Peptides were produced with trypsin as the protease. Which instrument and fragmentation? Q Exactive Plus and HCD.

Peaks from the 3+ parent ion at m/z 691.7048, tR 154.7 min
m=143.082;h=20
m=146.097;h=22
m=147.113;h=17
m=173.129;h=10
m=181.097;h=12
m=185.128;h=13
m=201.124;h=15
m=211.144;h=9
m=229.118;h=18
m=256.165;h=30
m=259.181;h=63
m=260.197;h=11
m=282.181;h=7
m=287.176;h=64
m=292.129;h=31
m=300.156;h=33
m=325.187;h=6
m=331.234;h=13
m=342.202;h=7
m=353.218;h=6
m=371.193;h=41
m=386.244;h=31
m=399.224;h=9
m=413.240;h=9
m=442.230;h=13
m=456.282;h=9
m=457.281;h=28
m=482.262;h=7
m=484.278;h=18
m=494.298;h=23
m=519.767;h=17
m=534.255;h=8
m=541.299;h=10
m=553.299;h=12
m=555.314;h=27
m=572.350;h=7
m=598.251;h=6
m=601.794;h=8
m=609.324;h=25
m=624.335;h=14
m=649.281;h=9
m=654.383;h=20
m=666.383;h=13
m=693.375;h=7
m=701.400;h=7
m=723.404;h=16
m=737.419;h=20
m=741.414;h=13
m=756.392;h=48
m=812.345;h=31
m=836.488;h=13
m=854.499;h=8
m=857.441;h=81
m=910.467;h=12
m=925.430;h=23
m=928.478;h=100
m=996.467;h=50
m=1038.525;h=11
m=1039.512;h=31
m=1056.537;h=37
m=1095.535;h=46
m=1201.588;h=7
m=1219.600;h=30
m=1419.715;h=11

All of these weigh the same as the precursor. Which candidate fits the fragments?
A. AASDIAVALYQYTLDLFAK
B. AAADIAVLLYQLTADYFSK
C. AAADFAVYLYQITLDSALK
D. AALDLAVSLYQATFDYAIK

Choice D, AALDLAVSLYQATFDYAIK.

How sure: high
Fragment assignments: y8 (928.478) | y7 (857.441) | y6 (756.392) | b4 (371.193) | y9 (1056.537) | internal ALD (300.156) | y9-NH3 (1039.512) | internal YQ (292.129) | y10 (1219.600) | b3 (256.165) | b6 (555.314) | y5 (609.324) | y4 (494.298) | b7 (654.383) | b2 (143.082) | internal LD (229.118) | b5 (484.278) | y1 (147.113) | y9-H2O++ (519.767) | b8-H2O (723.404) | internal SL (201.124) | b9-H2O (836.488) | y3 (331.234) | b8 (741.414) | internal AL (185.128) | y8-H2O (910.467) | y12 (1419.715) | y2 (260.197) | y9-H2O (1038.525) | internal SL-CO (173.129) | a5 (456.282) | internal DLAV (399.224) | internal ALDL (413.240) | y10-NH3++ (601.794) | b9 (854.499) | y10-H2O (1201.588) | internal LDL (342.202)